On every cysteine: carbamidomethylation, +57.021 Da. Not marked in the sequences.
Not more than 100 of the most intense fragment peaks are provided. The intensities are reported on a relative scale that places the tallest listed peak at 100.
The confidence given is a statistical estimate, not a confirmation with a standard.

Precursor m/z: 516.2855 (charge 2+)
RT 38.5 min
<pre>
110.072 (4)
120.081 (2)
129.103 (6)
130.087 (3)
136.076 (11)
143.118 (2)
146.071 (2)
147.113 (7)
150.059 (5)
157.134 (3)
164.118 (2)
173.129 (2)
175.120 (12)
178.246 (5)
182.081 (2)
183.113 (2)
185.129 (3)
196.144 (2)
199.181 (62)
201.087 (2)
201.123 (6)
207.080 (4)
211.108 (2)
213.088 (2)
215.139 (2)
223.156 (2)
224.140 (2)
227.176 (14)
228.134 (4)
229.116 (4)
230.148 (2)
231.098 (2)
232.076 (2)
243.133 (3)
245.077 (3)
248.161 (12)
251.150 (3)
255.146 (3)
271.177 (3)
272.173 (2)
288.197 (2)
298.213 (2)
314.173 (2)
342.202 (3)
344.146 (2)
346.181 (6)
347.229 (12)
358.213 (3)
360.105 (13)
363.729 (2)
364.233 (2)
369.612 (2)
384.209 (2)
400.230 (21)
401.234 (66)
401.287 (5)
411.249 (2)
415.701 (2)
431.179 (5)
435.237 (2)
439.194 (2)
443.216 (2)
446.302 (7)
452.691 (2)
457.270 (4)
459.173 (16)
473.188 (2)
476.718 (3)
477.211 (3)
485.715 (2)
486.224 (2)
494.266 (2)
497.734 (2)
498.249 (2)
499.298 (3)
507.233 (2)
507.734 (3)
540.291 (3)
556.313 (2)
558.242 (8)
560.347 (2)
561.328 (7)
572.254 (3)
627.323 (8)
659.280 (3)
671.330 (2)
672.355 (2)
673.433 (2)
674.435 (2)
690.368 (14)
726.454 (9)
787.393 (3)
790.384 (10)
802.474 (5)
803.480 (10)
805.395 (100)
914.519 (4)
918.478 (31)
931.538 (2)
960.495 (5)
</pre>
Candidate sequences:
1) LLDEDVVTK | 0.99
Modified residues: none
Elemental formula: C45H78N10O17
Monoisotopic mass: 1030.5546 Da
Explained intensity: 51%
Cleavages seen: 8 of 8
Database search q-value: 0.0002
Order not shown by the fragments: none
Annotated peaks: 147.113 y1, 248.161 y2, 347.229 y3, 446.302 y4, 561.328 y5, 690.368 y6, 805.395 y7, 918.478 y8, 227.176 b2, 342.202 b3, 129.103 y1-H2O, 130.087 y1-NH3, 230.148 y2-H2O, 215.139 y4-NH3(2+), 672.355 y6-H2O, 787.393 y7-H2O, 199.181 a2, 173.129 int VT-CO, 183.113 int VT-H2O, 201.123 int VT, 245.077 int DE, 314.173 int DVV, 344.146 int EDV, 360.105 int DED, 443.216 int EDVV, 459.173 int DEDV, 473.188 int LDED

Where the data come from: The sample analysed here came from Moorella thermoacetica ATCC 39073. Proteomics of the Moorella thermoacetica-CdS photosynthetic biohybrid system, aiming to clarify electron transport, CO2 fixation and energy production. Recorded for this sample: strain: ATCC 39073. Protein digestion was performed with trypsin. Run on Orbitrap Fusion Lumos, fragmented with HCD.